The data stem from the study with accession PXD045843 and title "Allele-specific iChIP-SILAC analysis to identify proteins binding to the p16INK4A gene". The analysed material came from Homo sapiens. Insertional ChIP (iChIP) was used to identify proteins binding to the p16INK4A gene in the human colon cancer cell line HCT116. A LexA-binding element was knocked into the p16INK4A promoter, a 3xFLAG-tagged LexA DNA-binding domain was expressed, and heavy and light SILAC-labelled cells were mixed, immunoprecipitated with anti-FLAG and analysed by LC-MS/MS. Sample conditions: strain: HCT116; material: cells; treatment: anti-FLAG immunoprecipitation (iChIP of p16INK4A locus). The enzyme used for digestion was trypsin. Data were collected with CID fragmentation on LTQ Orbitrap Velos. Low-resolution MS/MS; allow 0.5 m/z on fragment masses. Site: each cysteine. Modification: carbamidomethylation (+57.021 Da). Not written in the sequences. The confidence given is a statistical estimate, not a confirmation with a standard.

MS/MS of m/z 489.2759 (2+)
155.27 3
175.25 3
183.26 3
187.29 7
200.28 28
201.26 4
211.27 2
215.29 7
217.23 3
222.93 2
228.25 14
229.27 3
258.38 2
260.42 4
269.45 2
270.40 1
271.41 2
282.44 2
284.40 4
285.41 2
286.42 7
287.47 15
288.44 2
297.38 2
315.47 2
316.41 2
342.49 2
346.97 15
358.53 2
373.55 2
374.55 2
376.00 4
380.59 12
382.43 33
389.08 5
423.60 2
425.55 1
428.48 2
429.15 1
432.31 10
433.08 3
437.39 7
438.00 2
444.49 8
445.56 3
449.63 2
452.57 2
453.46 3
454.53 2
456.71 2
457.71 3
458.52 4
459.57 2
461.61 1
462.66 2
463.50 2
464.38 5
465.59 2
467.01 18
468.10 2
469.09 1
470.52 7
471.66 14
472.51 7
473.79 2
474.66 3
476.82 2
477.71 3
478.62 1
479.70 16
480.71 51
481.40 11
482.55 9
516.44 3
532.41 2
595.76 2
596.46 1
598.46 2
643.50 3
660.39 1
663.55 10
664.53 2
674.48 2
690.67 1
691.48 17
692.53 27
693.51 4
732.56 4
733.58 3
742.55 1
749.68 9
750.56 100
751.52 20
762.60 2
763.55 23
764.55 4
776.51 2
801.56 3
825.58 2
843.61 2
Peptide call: NISFNDK(+6)K(+6)
Probability: 98%
Formula: C30[13C]12H68N12O14 | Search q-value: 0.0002 | Measured neutral mass: 976.537 Da
Explained peaks: 750.56 [y6], 480.71 [prec-H2O 2+], 200.28 [a2], 751.52 [y6 isotope], 691.48 [b6], 287.47 [y2], 228.25 [b2], 432.31 [y7 2+], 663.55 [y5], 732.56 [y6-H2O], 516.44 [y4], 269.45 [y2-H2O], 674.48 [b6-NH3], 664.53 [y5 isotope]